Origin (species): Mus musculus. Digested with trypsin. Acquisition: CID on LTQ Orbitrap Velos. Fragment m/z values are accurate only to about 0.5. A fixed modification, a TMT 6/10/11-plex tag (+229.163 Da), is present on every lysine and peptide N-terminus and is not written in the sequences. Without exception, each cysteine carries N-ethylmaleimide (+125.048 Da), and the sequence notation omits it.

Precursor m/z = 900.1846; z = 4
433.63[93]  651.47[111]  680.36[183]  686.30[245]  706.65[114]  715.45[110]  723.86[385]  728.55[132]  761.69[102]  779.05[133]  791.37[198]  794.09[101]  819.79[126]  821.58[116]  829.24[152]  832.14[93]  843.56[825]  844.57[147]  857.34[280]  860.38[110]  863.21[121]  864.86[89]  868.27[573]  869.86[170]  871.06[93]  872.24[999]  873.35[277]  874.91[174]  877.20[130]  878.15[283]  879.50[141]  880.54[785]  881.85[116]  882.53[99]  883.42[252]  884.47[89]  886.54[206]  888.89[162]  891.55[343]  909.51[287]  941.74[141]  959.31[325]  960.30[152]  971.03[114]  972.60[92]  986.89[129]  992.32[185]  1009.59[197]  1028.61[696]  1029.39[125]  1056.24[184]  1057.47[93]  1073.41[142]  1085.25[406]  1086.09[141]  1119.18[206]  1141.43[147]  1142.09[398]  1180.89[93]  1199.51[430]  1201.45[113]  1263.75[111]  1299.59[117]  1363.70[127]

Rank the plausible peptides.
QNKVEEDGPTEGPTDILDQNSPQCEDR, probability 0.99

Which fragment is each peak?
651.47 = b7++; 715.45 = y11++; 728.55 = b9++; 779.05 = b10++; 843.56 = b11++; 872.24 = y6; 873.35 = y6 iso1; 959.31 = y7; 960.30 = y7 iso1; 971.03 = b14++; 1028.61 = b15++; 1073.41 = y8; 1085.25 = b16++; 1142.09 = b17++; 1199.51 = b18++; 1201.45 = y9; 1299.59 = y10-NH3; 1363.70 = b21++

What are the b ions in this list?
b7, b9, b10, b11, b14, b15, b16, b17, b18 and b21.

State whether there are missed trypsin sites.
Total missed: 1 (after K3).

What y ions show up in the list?
y6, y7, y8, y9 and y11.